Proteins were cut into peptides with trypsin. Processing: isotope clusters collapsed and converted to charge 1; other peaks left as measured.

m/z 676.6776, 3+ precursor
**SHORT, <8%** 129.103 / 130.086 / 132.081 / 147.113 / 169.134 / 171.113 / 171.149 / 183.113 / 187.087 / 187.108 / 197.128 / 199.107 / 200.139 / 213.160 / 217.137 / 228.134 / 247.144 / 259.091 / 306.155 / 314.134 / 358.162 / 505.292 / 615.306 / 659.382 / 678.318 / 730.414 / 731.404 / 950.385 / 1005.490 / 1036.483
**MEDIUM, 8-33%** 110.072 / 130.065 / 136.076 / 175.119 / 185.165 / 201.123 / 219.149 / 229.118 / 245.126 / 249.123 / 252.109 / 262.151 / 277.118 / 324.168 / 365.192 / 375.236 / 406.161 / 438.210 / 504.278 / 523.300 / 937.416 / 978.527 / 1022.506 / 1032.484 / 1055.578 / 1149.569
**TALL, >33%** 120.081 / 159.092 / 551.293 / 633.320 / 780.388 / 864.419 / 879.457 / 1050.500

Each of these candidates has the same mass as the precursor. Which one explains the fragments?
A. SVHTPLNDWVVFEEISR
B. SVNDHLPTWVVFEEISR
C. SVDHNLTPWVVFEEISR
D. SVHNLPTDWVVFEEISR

Candidate D.

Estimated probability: 99%
Peak assignments: 110.072 imm(H) | 120.081 imm(F) | 159.092 imm(W) | 171.113 int. PT-CO | 175.119 y1 | 183.113 int. IS-H2O | 187.108 b2 | 199.107 int. PT | 200.139 int. NL-CO | 201.123 int. IS | 219.149 int. VF-CO | 228.134 int. NL | 245.126 y2-NH3 | 247.144 int. VF | 249.123 int. FE-CO | 252.109 int. HN | 259.091 int. EE | 262.151 y2 | 277.118 int. FE | 306.155 b3-H2O | 314.134 int. PTD | 324.168 b3 | 365.192 int. HNL | 375.236 y3 | 406.161 int. FEE | 438.210 b4 | 504.278 y4 | 523.300 a5 | 551.293 b5 | 615.306 y5-H2O | 633.320 y5 | 780.388 y6 | 864.419 b8 | 879.457 y7 | 978.527 y8 | 1022.506 a9 | 1032.484 b9-H2O | 1050.500 b9 | 1149.569 b10